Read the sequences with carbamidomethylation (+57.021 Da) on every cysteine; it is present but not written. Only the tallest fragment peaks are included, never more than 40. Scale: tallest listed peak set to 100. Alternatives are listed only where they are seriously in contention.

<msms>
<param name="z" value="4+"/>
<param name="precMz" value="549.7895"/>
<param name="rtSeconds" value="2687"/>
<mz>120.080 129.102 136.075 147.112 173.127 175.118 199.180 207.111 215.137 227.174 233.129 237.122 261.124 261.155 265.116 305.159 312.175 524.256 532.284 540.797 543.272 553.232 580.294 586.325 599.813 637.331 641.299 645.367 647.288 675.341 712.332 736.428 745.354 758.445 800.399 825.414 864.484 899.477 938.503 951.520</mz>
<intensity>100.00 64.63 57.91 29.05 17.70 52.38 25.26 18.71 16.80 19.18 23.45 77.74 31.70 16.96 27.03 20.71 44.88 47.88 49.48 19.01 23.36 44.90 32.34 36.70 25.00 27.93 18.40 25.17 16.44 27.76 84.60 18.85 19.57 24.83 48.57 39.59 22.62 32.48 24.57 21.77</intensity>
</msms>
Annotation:
mz,ion
129.102,y1-H2O
147.112,y1
261.155,y2
543.272,y9^2
599.813,y10^2
641.299,y5
712.332,y6
825.414,y7
938.503,y8
Possible peptides:
1. LKQEQEELLM(ox)LLADQHNK, highly likely, 90%
Mods: oxidation on M10 | Calculated mass: 2195.1256 Da | Matched intensity: 24% | Bonds covered: 8 of 17 | Protein match: Uso1_p115_head domain-containing protein (uso-1, G5EGG0)

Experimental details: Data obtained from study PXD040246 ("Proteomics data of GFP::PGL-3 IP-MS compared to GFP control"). Sample: Caenorhabditis elegans. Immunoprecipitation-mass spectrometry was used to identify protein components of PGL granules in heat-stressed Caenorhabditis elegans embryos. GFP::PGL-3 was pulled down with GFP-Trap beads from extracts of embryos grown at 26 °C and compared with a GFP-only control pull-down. Recorded for this sample: material: embryos; treatment: heat stress (26 °C); extract: GFP-Trap immunoprecipitation. Proteins were digested with trypsin. How were the spectra acquired? On Orbitrap Exploris 480, using HCD.